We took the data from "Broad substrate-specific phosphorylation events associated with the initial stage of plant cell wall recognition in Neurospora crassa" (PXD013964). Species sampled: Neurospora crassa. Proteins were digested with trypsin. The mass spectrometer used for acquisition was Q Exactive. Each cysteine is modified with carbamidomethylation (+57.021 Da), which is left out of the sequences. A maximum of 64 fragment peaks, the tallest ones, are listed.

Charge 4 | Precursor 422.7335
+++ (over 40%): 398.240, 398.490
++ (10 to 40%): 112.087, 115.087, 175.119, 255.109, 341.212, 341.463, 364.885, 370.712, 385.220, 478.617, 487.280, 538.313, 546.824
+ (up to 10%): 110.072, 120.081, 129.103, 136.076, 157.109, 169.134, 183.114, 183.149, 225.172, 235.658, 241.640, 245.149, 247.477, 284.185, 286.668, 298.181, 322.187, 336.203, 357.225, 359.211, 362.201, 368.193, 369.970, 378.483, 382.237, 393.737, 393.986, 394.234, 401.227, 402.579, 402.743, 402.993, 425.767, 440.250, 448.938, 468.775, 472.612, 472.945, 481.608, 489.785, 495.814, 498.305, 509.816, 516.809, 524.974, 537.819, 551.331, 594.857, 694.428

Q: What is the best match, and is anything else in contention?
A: LDRIPVRPAT(ph)ASRR - fairly confident

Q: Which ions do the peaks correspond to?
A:
112.087: imm. R-17
157.109: y1-18
175.119: y1
245.149: y4^2+
284.185: b7^3+
286.668: y5-98^2+
298.181: b5^2+
322.187: y6-98^2+
357.225: a3
368.193: b3-17
370.712: y7-98^2+
385.220: b3
398.240: parent-98^4+
398.490: parent-98^4+ 13C
401.227: y3-17
425.767: b7^2+
487.280: y12^3+
498.305: b4
509.816: b9^2+
546.824: y10-98^2+
551.331: b10-98^2+
694.428: b6